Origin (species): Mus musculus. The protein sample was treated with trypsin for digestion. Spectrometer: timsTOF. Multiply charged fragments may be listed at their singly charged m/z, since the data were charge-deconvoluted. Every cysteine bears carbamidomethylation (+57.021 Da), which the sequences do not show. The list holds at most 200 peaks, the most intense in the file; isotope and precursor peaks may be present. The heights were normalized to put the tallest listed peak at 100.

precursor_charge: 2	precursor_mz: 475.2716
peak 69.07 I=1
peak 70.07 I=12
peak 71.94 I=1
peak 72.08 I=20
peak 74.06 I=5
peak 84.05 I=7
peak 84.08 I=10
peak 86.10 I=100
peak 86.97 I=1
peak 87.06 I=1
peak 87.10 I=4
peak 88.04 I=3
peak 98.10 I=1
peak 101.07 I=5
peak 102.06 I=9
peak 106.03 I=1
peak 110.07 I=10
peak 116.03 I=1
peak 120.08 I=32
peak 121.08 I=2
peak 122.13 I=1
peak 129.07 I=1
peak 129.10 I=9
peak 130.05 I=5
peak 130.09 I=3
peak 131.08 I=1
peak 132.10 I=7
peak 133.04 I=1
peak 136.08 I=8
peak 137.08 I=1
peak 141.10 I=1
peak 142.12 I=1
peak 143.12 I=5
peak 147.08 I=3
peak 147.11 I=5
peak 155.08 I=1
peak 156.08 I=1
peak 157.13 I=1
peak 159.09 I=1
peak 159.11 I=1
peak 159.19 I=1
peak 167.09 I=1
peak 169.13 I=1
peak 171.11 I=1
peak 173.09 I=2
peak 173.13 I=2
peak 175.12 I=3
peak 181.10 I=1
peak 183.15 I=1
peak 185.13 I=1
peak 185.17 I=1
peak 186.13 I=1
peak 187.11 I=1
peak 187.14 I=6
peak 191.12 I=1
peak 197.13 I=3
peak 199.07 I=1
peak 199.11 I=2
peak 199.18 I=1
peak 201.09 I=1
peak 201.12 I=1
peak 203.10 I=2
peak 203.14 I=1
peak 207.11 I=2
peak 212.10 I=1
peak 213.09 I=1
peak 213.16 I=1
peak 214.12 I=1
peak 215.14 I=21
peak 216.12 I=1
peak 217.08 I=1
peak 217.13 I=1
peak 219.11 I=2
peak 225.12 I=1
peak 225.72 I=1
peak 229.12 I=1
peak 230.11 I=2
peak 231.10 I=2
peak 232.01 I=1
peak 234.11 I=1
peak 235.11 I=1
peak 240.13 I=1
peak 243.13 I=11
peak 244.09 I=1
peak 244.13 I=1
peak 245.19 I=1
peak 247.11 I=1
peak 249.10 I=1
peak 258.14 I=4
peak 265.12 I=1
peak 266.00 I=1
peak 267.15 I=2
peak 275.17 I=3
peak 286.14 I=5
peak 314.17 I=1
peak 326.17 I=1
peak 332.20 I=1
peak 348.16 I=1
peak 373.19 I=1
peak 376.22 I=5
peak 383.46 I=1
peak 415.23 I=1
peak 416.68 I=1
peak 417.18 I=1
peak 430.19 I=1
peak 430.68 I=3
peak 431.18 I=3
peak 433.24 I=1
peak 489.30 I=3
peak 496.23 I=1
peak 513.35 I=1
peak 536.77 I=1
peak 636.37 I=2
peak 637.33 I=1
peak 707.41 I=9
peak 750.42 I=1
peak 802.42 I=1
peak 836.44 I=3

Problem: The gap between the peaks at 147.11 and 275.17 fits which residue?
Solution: Gap: 128.06 | Match: glutamine (Q) | Residue mass: 128.06

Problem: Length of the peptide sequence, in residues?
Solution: Its length is 8 residues.

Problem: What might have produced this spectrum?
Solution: LEAFLTQK - 99%

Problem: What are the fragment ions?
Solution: imm. L/I 86.10, imm. F 120.08, a2 215.14, b2 243.13, imm. K-NH3 84.08, y1-H2O 129.10, imm. E 102.06, y6 707.41, imm. E-H2O 84.05, y1 147.11, imm. Q 101.07, imm. T 74.06, y3 376.22, imm. L/I 13C 87.10, y2-NH3 258.14, y4 489.30, y1-NH3 130.09, y2 275.17, internal AF 219.11, imm. F 13C 121.08, internal TQ 230.11, y5 636.37, internal EA-CO 173.09, internal EA 201.09, internal AFL 332.20, internal AF-CO 191.12, b3 314.17, b2 13C 244.13, internal TQ-H2O 212.10, b2-H2O 225.12, internal AFLT 433.24, internal EAF 348.16

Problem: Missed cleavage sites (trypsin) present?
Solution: Count: 0.

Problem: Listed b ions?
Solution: b2 and b3.